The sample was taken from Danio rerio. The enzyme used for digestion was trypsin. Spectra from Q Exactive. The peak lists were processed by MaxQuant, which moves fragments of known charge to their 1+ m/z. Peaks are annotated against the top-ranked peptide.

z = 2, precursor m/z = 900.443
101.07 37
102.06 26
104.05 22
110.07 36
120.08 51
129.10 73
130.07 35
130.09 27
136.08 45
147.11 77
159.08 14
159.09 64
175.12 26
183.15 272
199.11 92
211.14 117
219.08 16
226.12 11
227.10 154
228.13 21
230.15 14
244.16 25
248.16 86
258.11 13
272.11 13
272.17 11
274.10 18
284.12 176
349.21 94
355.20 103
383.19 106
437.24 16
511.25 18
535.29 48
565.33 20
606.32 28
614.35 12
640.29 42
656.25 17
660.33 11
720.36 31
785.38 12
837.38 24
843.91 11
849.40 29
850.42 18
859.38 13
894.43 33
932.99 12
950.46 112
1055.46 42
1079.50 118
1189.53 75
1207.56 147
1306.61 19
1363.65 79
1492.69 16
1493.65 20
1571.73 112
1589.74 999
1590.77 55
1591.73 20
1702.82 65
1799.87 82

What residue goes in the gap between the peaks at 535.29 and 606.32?
Observed 71.03, residue mass 71.04, matched to alanine (A).

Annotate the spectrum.
y1 +K = 147.11 | y2 +T = 248.16 | y3 +T = 349.21 | y4 +W = 535.29 | y5 +A = 606.32 | y6 +N = 720.36 | y7 +E = 849.40 | y8 +T = 950.46 | y9 +E = 1079.50 | y10 +Q = 1207.56 | y11 +V = 1306.61 | y12 +G = 1363.65 | y13 +E = 1492.69 | y14 +P = 1589.74 | y15 +L = 1702.82 | b2 +PL = 211.14 | b4 +PE = 437.24 | b8 = 850.42 | y1-18 = 129.10 | y1-17 = 130.09 | y2-18 = 230.15 | y14-18 = 1571.73 | a2 = 183.15 | parent = 1799.87 | internal PE-28 = 199.11 | internal PE = 227.10 | internal VQ = 228.13 | internal QE = 258.11 | internal PEG = 284.12 | internal PEGV = 383.19 | internal PEGVQ = 511.25 | internal PEGVQE = 640.29 | imm Q = 101.07 | imm E = 102.06 | imm W = 159.09

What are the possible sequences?
PLPEGVQETENAWTTK
Confidence in the match: 0.99

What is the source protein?
Vigilin (hdlbpa, A0A8M2BDG6), residues 55 to 70.